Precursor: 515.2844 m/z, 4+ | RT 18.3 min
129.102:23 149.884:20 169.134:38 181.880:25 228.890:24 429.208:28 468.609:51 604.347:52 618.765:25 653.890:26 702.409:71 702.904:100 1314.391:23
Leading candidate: QAAGTPEPVDINKQHLLAR
Confidence: 0.60
Runners-up: another sequence or form - 0.40
Measured neutral mass: 2057.108 Da
Assignments: y10++ (604.347) | y11++ (653.890) | y12++ (702.409) | y12+++ (468.609) | b5 (429.208) | y12++ isotope (702.904)

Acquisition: Origin (species): Eubacterium maltosivorans. Cell pellets were sonicated, reduced (DTT), denatured (urea), alkylated (acrylamide), cleaned up by PAC on speedbeads, trypsin-digested overnight; peptides analysed by nanoLC-MS/MS on an Orbitrap Exploris 480. Conditions of this sample: material: cells; medium: basal medium with 2.5 g/L peptone and 2.5 g/L yeast extract; treatment: carnitine; dose: 20 mM; time: late exponential phase. The peptides result from digestion with trypsin. Data were collected with HCD fragmentation on Orbitrap Exploris 480.